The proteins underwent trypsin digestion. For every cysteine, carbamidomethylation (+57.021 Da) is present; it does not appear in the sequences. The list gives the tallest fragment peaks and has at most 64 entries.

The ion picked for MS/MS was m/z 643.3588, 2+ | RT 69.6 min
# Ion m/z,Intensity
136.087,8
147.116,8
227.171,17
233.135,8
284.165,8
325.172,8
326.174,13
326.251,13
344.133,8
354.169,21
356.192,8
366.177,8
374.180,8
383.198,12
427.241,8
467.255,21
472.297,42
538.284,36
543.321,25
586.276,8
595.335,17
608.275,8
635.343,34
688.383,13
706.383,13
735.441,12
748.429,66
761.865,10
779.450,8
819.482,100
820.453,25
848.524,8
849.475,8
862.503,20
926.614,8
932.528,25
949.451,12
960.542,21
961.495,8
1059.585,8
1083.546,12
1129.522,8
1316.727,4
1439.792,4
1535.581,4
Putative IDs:
1) [Gln->pyro-Glu]-QEILAINQVFK, probability 90%
Explained intensity: 40%
Bonds covered: 4 of 10
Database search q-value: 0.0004
Observed mass: 1284.703 Da
Residues the ladder does not order: Q1-I3, N7-K11
Peak identities: a3 = 326.174, b3 = 354.169, int. INQ = 356.192, b4 = 467.255, b5 = 538.284, y5 = 635.343, y6 = 748.429, y7 = 819.482